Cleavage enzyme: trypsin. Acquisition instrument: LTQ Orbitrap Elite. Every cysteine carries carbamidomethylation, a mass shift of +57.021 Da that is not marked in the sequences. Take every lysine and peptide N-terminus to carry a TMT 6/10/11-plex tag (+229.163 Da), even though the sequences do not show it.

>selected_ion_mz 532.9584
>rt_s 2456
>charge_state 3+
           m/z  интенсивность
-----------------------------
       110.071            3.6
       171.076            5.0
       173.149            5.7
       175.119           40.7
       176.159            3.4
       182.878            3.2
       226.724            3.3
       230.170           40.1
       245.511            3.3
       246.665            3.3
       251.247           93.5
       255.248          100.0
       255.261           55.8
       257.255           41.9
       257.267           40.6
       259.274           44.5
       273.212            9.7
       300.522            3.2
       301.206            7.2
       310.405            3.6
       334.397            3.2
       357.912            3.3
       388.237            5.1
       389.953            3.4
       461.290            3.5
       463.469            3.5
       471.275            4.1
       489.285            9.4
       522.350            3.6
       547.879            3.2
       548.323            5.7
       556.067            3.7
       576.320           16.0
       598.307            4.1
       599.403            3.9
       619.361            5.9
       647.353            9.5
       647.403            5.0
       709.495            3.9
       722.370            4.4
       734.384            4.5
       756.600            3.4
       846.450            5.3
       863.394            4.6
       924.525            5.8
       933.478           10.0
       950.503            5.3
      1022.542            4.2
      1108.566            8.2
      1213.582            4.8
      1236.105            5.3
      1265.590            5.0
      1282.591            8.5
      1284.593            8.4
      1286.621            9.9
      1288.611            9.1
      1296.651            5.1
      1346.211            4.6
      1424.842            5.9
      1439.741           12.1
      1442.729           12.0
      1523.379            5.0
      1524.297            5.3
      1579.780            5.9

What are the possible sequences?
ASTSASSEKDR [99%]

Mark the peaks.
175.119 y1+ +R
647.403 y3+ +KD
950.503 y6+ +SSE
1108.566 y8+ +SA
1296.651 y10+ +ST
301.206 b1+ +A
388.237 b2+ +S
489.285 b3+ +T
576.320 b4+ +S
647.353 b5+ +A
734.384 b6+ +S
846.450 y5-NH3+
933.478 y6-NH3+
471.275 b3-H2O+
273.212 a1+
461.290 a3+
548.323 a4+
619.361 a5+
230.170 tag ion

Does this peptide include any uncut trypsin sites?
1: after K9.

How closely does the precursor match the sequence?
Computed m/z 532.9580, giving +0.8 ppm error.

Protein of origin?
Nuclear autoantigenic sperm protein (MGAL_10B092150, A0A8B6DVF7), residues 7 to 17; number of other genes with the same peptide: 1.